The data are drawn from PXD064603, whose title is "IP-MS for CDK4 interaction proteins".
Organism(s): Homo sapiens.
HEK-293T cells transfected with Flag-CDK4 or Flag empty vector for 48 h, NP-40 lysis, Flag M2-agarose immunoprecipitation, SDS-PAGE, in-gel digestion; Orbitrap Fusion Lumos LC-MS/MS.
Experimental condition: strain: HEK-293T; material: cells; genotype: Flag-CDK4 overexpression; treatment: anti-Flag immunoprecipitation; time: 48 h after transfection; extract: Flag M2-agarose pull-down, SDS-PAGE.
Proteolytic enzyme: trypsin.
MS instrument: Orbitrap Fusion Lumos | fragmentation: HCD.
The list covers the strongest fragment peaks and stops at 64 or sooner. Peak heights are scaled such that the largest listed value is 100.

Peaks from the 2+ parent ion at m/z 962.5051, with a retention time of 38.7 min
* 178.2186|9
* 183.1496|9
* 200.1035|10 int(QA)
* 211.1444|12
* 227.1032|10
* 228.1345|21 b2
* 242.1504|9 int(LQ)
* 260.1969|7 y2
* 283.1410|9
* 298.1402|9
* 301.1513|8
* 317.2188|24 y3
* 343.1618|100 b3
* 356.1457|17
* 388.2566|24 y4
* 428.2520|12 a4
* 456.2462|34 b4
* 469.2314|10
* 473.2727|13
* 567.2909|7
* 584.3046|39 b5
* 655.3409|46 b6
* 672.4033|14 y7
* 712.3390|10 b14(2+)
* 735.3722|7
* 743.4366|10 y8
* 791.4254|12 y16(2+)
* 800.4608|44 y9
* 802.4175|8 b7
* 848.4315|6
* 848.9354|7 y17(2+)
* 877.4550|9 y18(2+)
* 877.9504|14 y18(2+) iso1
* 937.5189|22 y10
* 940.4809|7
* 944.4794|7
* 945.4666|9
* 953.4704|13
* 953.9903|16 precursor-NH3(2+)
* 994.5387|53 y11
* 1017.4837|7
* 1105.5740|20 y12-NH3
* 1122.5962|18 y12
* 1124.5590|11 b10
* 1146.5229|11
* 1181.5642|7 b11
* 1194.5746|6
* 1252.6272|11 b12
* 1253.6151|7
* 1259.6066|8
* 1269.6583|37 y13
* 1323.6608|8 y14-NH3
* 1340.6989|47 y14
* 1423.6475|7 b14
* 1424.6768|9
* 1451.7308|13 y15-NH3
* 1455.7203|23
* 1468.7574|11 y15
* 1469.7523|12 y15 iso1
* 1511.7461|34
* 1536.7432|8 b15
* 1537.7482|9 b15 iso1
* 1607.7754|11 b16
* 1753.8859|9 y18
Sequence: [Carbamidomethyl]-IGDLQAFQGHGAGNLAGLK - probable, 85%; none of these - unlikely, 15%
Modified residues: carbamidomethylation on the N-terminus; Calculated mass: 1922.9963 Da; Precursor mass error: -0.3 ppm; Bonds covered: 16 of 18; Species: Homo sapiens; Observed mass: 1922.996 Da; Order taken from the database: G13-N14, L18-K19